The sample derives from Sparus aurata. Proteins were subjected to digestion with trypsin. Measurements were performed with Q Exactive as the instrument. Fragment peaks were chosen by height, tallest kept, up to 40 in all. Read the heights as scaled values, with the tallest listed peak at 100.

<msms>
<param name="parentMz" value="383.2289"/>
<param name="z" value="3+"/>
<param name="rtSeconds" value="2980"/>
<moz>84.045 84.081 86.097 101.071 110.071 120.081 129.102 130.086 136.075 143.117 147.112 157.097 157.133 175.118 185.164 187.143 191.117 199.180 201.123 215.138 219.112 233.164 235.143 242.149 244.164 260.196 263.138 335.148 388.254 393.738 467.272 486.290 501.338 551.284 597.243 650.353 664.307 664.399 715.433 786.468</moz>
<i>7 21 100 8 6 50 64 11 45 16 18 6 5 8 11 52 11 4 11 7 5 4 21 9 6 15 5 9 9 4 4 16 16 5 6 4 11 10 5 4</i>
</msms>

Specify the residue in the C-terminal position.
Lysine (K).

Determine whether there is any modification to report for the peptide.
No, none to report.

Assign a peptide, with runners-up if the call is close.
TLFATKPELK
How sure: 99%

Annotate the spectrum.
- Imm-L/I, 86.097
- y1-H2O, 129.102
- a2, 187.143
- Imm-F, 120.081
- Imm-K-NH3, 84.081
- y1, 147.112
- y4, 486.290
- y2, 260.196
- y1-NH3, 130.086
- int. FA-CO, 191.117
- Imm-E-H2O, 84.045
- b2, 215.138
- int. FA, 219.112
- y6, 715.433
- y8^2, 467.272
- y7, 786.468
- y7^2, 393.738

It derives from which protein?
Tripartite motif containing 25 (trim25, A0A671TFY1), residues 56 to 65.

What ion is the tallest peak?
m/z 86.097 corresponds to Imm-L/I, i.e. the immonium ion of leucine or isoleucine.

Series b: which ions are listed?
b2.

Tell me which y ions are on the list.
y1, y2, y4, y6, y7 and y8.